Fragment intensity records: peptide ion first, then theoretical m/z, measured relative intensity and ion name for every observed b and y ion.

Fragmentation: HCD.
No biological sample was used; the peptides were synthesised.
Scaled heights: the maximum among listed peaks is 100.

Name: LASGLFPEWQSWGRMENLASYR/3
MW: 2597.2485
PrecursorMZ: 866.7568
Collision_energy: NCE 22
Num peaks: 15
185.128 8 b2
272.160 2 b3
329.182 5 b4
442.266 8 b5
589.334 11 b6
735.351 2 y12^2
799.381 4 y13^2
892.420 3 y14^2
956.942 3 y15^2
1005.468 100 y16^2
1079.002 44 y17^2
1135.544 5 y18^2
1164.055 8 y19^2
1207.571 21 y20^2
1243.089 3 y21^2

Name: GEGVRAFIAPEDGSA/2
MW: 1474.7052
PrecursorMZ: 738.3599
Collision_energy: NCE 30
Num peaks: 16
177.087 11 y2
234.108 2 y3
349.135 6 y4
451.248 3 b9^2
499.262 3 b5
499.775 5 b10^2
570.299 3 b6
575.231 55 y6
646.268 18 y7
650.320 4 b13^2
717.368 6 b7
830.452 38 b8
901.489 100 b9
1127.584 14 b11
1242.611 10 b12
1299.633 4 b13

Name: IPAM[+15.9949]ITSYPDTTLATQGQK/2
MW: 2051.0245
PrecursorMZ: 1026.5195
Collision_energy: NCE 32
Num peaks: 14
147.113 9 y1
211.144 13 b2
282.181 13 b3
332.193 21 y3
429.217 58 b4
542.301 15 b5
580.301 8 y11^2
893.444 9 b8
969.977 8 y18^2
1159.595 100 y11
1322.659 23 y12
1409.691 27 y13
1510.738 44 y14
1623.822 10 y15

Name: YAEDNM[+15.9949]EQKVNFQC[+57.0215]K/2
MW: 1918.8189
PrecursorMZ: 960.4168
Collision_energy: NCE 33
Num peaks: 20
147.113 10 y1
235.108 37 b2
307.143 100 y2
364.150 13 b3
435.202 21 y3
479.177 14 b4
582.270 41 y4
593.220 5 b5
696.313 71 y5
721.332 12 y11^2
740.256 5 b6
778.845 12 y12^2
795.382 44 y6
843.367 19 y13^2
878.885 14 y14^2
923.477 36 y7
997.357 5 b8
1051.535 21 y8
1180.578 17 y9
1224.520 5 b10

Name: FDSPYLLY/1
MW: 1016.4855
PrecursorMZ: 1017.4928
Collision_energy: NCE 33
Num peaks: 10
263.103 51 b2
295.165 18 y2
350.135 84 b3
408.249 8 y3
447.187 56 b4
610.251 100 b5
668.365 43 y5
723.335 98 b6
755.397 9 y6
836.419 32 b7

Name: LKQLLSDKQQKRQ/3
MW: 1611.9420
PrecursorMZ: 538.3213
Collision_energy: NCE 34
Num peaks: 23
147.076 5 y1
242.186 32 b2
303.178 11 y2
344.198 2 y5^2
370.245 25 b3
399.740 5 b7^2
408.246 31 y6^2
431.272 12 y3
465.759 8 y7^2
483.329 6 b4
509.275 36 y8^2
559.331 24 y4
565.817 55 y9^2
622.359 76 y10^2
686.389 100 y11^2
687.390 40 y5
750.436 20 y12^2
798.472 4 b7
815.485 14 y6
930.512 6 y7
1017.544 24 y8
1130.628 14 y9
1243.712 1 y10

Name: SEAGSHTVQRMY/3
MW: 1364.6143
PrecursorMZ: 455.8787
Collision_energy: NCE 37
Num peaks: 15
182.081 34 y1
217.082 33 b2
313.122 5 y2
467.732 16 y7^2
469.223 13 y3
511.248 8 y8^2
527.257 3 b10^2
539.759 6 y9^2
575.277 6 y10^2
597.281 34 y4
696.350 55 y5
797.397 100 y6
934.456 11 y7
1021.488 3 y8
1078.510 3 y9

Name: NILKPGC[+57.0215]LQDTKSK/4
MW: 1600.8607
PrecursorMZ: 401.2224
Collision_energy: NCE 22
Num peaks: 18
147.113 1 y1
228.134 8 b2
232.147 20 y4^2
234.145 2 y2
353.690 1 y6^2
378.525 6 y10^3
410.232 4 y7^2
421.224 28 y11^3
458.919 42 y12^3
463.287 2 y4
490.247 3 y8^2
496.613 6 y13^3
518.758 2 y9^2
567.285 100 y10^2
578.314 4 y5
631.332 5 y11^2
687.874 1 y12^2
706.373 2 y6

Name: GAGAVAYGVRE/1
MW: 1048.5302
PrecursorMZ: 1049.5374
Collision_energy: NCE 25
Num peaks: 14
257.124 12 b4
304.162 13 y2
356.193 13 b5
403.230 8 y3
427.230 28 b6
460.251 18 y4
590.293 36 b7
623.315 18 y5
647.315 18 b8
694.352 15 y6
746.383 25 b9
864.457 8 y8
902.484 100 b10
921.479 14 y9